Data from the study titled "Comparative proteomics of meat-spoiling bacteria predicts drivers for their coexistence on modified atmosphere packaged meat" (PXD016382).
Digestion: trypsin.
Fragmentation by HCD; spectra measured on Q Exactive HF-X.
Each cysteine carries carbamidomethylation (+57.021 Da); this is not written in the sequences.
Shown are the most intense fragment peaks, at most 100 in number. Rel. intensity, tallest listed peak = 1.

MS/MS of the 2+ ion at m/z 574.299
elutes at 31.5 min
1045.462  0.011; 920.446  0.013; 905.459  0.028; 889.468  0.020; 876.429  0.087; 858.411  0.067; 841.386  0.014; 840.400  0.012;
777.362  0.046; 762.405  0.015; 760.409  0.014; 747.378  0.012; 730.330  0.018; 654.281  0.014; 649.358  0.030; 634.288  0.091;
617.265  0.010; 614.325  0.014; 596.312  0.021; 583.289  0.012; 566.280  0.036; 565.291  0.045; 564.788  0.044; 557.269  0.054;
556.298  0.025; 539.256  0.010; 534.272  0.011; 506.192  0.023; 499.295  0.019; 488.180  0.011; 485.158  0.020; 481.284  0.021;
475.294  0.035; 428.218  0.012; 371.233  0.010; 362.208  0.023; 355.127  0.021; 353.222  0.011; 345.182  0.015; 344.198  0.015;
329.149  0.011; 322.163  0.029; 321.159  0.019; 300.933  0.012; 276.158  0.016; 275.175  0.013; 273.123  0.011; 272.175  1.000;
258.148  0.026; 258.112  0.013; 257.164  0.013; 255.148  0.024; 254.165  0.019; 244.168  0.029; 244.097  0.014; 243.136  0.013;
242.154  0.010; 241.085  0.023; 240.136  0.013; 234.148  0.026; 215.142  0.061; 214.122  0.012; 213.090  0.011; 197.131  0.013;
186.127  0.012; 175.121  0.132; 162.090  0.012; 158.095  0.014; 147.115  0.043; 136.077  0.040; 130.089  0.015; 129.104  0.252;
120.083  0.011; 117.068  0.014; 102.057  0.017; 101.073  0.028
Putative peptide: EIKQDFDPR
Conf.: 99%
Close rivals: n/a
Modified residues: none | Formula: C50H78N14O17 | Bond coverage: 6 of 8 | Source protein: Type III restriction-modification system DNA endonuclease res (hsdR, A0A1Z5AXF8) | Order not fixed by the main ion series: E1-I2, F6-D7
Fragment ions:
| m/z | ion |
|---|---|
| 175.121 | y1 +R |
| 272.175 | y2 +P |
| 534.272 | y4 +FD |
| 777.362 | y6 +QD |
| 905.459 | y7 +K |
| 243.136 | b2 +EI |
| 371.233 | b3 +K |
| 499.295 | b4 +Q |
| 614.325 | b5 +D |
| 876.429 | b7 +FD |
| 158.095 | y1-17 |
| 254.165 | y2-18 |
| 255.148 | y2-17 |
| 353.222 | b3-18 |
| 481.284 | b4-18 |
| 596.312 | b5-18 |
| 858.411 | b7-18 |
| 102.057 | a1 |
| 215.142 | a2 |
| 565.291 | precursor-18^2 |
| 213.090 | internal DP |
| 244.097 | internal QD |
| 257.164 | internal KQ |
| 506.192 | internal QDFD |
| 101.073 | imm(Q) |
| 120.083 | imm(F) |